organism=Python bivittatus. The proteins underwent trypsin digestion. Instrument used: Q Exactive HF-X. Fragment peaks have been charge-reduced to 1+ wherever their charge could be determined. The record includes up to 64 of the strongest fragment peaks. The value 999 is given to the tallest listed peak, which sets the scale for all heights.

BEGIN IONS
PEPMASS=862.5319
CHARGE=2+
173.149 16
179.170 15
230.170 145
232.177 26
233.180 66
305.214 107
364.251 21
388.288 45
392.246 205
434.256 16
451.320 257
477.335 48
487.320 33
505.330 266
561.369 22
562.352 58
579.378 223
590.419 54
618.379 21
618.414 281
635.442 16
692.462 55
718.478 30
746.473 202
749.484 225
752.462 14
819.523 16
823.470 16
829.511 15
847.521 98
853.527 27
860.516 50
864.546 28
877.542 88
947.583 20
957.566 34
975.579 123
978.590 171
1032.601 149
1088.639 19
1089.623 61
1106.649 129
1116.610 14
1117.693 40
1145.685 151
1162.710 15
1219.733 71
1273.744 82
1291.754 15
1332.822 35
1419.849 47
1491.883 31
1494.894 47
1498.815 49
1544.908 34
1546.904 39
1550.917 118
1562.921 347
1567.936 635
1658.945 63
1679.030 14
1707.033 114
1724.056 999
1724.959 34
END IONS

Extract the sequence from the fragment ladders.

Since the precursor at m/z 862.5319 has charge 2+, its neutral mass is 1723.049 Da.

y ladder from the C-terminus, baseline water + proton = 19.018:
y1 451.320: +432.302 = K(+304.21)
y2 579.378: +128.058 = Q
y3 692.462: +113.084 = L/I
y4 749.484: +57.022 = G
y5 877.542: +128.058 = Q
y6 978.590: +101.048 = T
y7 1106.649: +128.059 = Q
y8 1219.733: +113.084 = L/I
y9 1332.822: +113.089 = L/I
Subtract the last y ion from the whole peptide (MH+): 391.23 = S with the terminal +304.21

b fragments, read from the N-terminus, starting with one proton (1.007):
b1 392.246: +391.239 = S with the terminal +304.21
b2 505.330: +113.084 = L/I
b3 618.414: +113.084 = L/I
b4 746.473: +128.059 = Q
b5 847.521: +101.048 = T
b6 975.579: +128.058 = Q
b7 1032.601: +57.022 = G
b8 1145.685: +113.084 = L/I
b9 1273.744: +128.059 = Q
Mass difference, last b ion to MH+ minus H2O: 432.30 = K(+304.21)

The matched sequence, [TMTpro]-SLIQTQGIQK[TMTpro], has a theoretical mass of 1723.049 Da. The masses do not tell L from I, so that choice is not read from the ladders.

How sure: very strong, 99%
Annotated peaks:
305.214,cleaved tag
364.251,a1
392.246,b1
451.320,y1
477.335,a2
487.320,b2-H2O
505.330,b2
561.369,y2-H2O
562.352,y2-NH3
579.378,y2
590.419,a3
618.414,b3
692.462,y3
718.478,a4
746.473,b4
749.484,y4
819.523,a5
829.511,b5-H2O
847.521,b5
853.527,p-H2O++
860.516,y5-NH3
877.542,y5
947.583,a6
957.566,b6-H2O
975.579,b6
978.590,y6
1032.601,b7
1088.639,y7-H2O
1089.623,y7-NH3
1106.649,y7
1117.693,a8
1145.685,b8
1219.733,y8
1273.744,b9
1332.822,y9
1724.056,p